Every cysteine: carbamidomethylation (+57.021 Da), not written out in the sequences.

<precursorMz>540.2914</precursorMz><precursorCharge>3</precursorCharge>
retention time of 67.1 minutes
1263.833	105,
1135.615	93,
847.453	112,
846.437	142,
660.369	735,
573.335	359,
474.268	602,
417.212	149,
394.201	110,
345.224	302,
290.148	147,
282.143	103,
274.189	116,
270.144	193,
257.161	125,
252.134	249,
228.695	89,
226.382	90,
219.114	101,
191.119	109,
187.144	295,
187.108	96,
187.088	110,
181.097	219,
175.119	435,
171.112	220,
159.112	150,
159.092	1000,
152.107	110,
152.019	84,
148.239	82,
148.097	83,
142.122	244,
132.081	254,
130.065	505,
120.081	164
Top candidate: LTPTAFAAWSVEAVR [very high]
Modified residues: none
Chemical formula: C75H115N19O21
Calculated mass: 1617.8515 Da
Error: +0.5 ppm
Explained intensity: 69%
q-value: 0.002
Protein's organism: Planoprotostelium fungivorum
Measured neutral mass: 1617.852 Da
Order not fixed by the main ion series: L1-W9
Labelled peaks: 120.08 F immonium | 159.09 W immonium | 159.11 int. SV-28 | 171.11 int. AV | 175.12 y1 | 187.11 int. SV | 187.14 a2 | 191.12 int. AF-28 | 219.11 int. AF | 252.13 int. PTA-18 | 257.16 y2-17 | 270.14 int. PTA | 274.19 y2 | 290.15 int. AFA | 345.22 y3 | 417.21 int. PTAF | 474.27 y4 | 573.34 y5 | 660.37 y6

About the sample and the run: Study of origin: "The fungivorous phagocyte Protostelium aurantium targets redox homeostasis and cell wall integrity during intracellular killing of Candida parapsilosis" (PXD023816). The study covers Lodderomyces parapsilosis and Planoprotostelium fungivorum. Experimental condition: material: amoeba trophozoite cytoplasmic granules; medium: 2 mM phosphate buffer with Candida parapsilosis as food; extract: 2% acetic acid extract of membrane pellet, 10 kDa concentrated. The peptides come from proteins digested with trypsin. The mass spectrometer was Q Exactive HF.